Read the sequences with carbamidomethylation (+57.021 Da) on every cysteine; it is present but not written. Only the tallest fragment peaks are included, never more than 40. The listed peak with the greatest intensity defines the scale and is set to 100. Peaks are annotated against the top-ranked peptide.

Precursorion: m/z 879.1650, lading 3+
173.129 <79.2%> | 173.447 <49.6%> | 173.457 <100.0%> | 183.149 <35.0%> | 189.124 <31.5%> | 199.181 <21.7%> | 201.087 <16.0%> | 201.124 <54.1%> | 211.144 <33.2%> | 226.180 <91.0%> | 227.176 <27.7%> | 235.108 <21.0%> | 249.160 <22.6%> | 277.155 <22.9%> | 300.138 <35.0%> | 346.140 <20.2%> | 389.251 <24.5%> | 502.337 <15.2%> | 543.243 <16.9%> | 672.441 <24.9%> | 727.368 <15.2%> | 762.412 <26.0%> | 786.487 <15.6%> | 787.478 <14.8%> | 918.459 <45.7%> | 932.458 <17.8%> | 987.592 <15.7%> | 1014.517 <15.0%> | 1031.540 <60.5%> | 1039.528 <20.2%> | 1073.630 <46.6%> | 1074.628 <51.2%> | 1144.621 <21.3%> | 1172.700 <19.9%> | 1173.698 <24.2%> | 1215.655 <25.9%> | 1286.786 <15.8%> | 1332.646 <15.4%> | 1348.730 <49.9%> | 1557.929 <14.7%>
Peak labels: 389.251 -> y3, 502.337 -> y4, 672.441 -> y6, 786.487 -> y7, 1073.630 -> y10, 1172.700 -> y11, 201.124 -> b2, 173.129 -> a2, 1074.628 -> y10 13C, 1173.698 -> y11 13C
Peptide: SISPLSM(+15.99)YALASILVSSLNGLINKK
Match probability: 0.90
Close rivals: none
Monoisotopic mass: 2634.4666 Da | Mass error: +2.5 ppm | Explained intensity: 28% | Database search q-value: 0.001 | Protein's organism: Fusobacterium nucleatum | Measured neutral mass: 2634.473 Da | Stretches of unproven order: S1-I2, S3-L14, S16-L18, G20-L21, N23-K25

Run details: The sample derives from Fusobacterium nucleatum subsp. nucleatum ATCC 23726. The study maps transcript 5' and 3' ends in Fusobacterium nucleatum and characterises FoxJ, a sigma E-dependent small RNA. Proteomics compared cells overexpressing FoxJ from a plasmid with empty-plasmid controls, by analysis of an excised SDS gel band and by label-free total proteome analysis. The sample: strain: ATCC 23726; material: cells; genome: NZ_CP028109.1. Digestion protease: trypsin. Mass spectrometer: Orbitrap Fusion. Fragmentation method: HCD.